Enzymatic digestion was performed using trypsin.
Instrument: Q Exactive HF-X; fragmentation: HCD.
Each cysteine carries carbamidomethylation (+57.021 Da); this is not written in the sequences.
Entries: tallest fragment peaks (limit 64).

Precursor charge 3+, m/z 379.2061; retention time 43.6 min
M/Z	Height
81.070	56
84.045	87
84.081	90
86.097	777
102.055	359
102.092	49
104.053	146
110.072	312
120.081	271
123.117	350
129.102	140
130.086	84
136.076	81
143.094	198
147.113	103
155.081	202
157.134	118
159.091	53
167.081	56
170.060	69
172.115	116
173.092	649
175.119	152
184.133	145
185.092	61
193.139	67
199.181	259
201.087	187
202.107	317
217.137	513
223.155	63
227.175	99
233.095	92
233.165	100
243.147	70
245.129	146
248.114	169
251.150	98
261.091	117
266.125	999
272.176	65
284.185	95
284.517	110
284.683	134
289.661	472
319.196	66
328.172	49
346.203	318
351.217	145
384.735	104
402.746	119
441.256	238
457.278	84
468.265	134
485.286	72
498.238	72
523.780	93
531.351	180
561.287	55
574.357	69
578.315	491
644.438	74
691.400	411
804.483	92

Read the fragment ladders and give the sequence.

A neutral mass of 1134.596 Da follows from the precursor at m/z 379.2061 with charge 3+.

Reading the y ions from the C-terminus, with water plus a proton (19.018) as the start:
y1 175.119: +156.101 = R
y2 328.172: +153.053 = H(+15.99)
y3 441.256: +113.084 = L/I
y4 578.315: +137.059 = H
y5 691.400: +113.085 = L/I
y6 804.483: +113.083 = L/I
How far from the last y ion to MH+? 331.12 = an unresolved gap

From these steps alone: <gap 331.12>LLHLH(+15.99)R. Read L as L or I.

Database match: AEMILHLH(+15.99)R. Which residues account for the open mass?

331.12 = AEM (calculated 331.120)
The whole peptide comes to 1134.597 Da, against 1134.596 measured.

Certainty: 0.90
Peaks accounted for:
- 84.045: Imm-E-18
- 86.097: Imm-L/I
- 102.055: Imm-E
- 104.053: Imm-M
- 110.072: Imm-H
- 173.092: a2
- 175.119: y1
- 201.087: b2
- 289.661: y4^2
- 328.172: y2
- 346.203: y5^2
- 402.746: y6^2
- 441.256: y3
- 468.265: y7^2
- 523.780: y8-18^2
- 561.287: y4-17
- 578.315: y4
- 691.400: y5
- 804.483: y6